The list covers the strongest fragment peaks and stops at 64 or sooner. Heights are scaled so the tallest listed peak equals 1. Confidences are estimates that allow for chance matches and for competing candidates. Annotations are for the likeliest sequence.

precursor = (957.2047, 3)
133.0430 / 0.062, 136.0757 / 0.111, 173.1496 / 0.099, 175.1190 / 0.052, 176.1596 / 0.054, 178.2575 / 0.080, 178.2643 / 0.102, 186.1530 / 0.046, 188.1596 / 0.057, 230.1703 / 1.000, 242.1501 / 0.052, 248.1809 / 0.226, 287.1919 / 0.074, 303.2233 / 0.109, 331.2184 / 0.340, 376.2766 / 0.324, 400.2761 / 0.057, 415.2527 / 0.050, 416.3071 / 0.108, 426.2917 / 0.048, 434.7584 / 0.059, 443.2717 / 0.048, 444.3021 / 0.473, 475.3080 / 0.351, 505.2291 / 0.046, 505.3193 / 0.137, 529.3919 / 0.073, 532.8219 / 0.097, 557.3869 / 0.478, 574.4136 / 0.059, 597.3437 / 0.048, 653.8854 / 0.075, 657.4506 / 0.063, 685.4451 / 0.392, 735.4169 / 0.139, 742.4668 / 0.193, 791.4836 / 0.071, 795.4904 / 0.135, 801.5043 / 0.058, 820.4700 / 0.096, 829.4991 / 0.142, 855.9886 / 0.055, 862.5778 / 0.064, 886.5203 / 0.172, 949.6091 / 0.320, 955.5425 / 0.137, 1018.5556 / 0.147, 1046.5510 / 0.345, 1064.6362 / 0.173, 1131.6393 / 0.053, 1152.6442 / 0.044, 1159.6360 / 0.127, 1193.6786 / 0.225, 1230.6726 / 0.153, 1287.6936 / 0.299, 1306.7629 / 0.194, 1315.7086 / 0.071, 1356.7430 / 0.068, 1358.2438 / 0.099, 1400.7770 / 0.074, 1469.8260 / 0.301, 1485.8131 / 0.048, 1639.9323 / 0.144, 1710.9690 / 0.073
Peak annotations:
133.0430,Imm-C(cam)
136.0757,Imm-Y
230.1703,intact tag
242.1501,internal-LQ
303.2233,a1
331.2184,b1
376.2766,y1
416.3071,a2
426.2917,b2-H2O
444.3021,b2
475.3080,y4 2+
505.3193,y2
529.3919,a3
532.8219,y5 2+
557.3869,b3
597.3437,y6 2+
653.8854,y7 2+
657.4506,a4
685.4451,b4
735.4169,y8 2+
742.4668,b5
801.5043,a6
820.4700,y10 2+
829.4991,b6
855.9886,y11 2+
862.5778,y3
886.5203,b7
949.6091,y4
1018.5556,a8
1046.5510,b8
1064.6362,y5
1131.6393,a9
1159.6360,b9
1193.6786,y6
1230.6726,b10
1287.6936,b11
1306.7629,y7
1400.7770,b12
1469.8260,y8
1639.9323,y10
1710.9690,y11
First choice: (+229.16)-TLLQGSGC(+57.02)LAGIYLEDSK(+229.16)EK(+229.16)
Est. probability: 99%
Modifications: a TMT 6/10/11-plex tag on the N-terminus, carbamidomethylation on C8, a TMT 6/10/11-plex tag on K18 and a TMT 6/10/11-plex tag on K20; Calculated monoisotopic mass: 2868.5875 Da; Share of listed intensity explained: 82%; Order not shown by the fragments: none

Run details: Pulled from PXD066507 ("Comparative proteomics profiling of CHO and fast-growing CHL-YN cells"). Organism: Cricetulus griseus. Recorded for this sample: tmt channels: CHO-K1-IgG cells, CHL-YN-IgG cells, lung tissue (triplicates); fraction: 12. The sample was digested using trypsin. The instrument in this experiment was Orbitrap Fusion Lumos; ions were fragmented by HCD.